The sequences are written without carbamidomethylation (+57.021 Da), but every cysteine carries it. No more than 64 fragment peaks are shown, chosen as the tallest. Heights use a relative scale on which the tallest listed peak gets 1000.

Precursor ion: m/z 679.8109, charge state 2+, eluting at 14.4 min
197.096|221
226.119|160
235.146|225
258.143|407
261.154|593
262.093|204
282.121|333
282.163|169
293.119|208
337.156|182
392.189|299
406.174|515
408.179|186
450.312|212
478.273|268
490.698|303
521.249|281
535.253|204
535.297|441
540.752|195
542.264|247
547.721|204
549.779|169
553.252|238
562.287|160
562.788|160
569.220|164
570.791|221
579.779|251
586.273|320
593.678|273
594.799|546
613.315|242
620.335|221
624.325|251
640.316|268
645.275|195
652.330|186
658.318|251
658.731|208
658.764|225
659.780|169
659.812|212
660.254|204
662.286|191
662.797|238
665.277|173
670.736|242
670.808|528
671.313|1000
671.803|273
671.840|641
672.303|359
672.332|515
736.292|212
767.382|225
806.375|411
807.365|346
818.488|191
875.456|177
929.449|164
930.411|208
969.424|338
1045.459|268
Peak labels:
- y2 +NK, 261.15
- y4 +YE, 553.25
- y5 +V, 652.33
- y7 +YD, 930.41
- b7, 806.38
- b8 +Y, 969.42
- y4-H2O, 535.25
- parent-H2O^2+, 670.81
- parent-NH3^2+, 671.31
Candidates:
* KGENYDVYENK (prob. 99%)
Modifications: none | Formula: C59H87N15O22 | Theoretical neutral mass: 1357.6150 Da | Mass error: -5.7 ppm | Cleavages seen: 5 of 10 | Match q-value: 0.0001 | Precursor neutral mass: 1357.607 Da | Residues the ladder does not order: K1-N4, Y5-D6, N10-K11

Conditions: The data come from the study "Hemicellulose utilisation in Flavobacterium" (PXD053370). The sample originates from Flavobacterium sp. F52. Recorded for this sample: strain: DSM2064 (UW101); material: whole cells; medium: minimal A medium with glucose. Digestion protease: trypsin. Instrument = Orbitrap Fusion.